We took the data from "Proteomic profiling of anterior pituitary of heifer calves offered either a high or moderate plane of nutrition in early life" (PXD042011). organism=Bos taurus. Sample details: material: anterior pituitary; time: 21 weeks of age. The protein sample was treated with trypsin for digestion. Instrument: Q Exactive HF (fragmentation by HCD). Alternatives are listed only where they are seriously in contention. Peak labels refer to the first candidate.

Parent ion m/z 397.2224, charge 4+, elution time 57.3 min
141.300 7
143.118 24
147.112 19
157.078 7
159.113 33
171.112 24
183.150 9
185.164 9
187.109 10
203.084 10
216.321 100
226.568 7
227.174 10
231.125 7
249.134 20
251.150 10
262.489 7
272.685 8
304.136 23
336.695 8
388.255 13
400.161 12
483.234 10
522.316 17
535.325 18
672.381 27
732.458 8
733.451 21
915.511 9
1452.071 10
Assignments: y1 (147.112); y3 2+ (159.113); y4 (388.255); y5 (535.325); y6 (672.381); y6 2+ (336.695); b2-NH3 (249.134); b4-NH3 (483.234)
Leading candidate: KHSFMAVIHFAGLK, probable
Theoretical neutral mass: 1584.8599 Da | Precursor mass error: +0.4 ppm | Explained intensity: 30% | Cleavages seen: 5 of 13 | Protein match: UDP-glucose 4-epimerase (GALE, Q3T105) | Protein positions: 79-92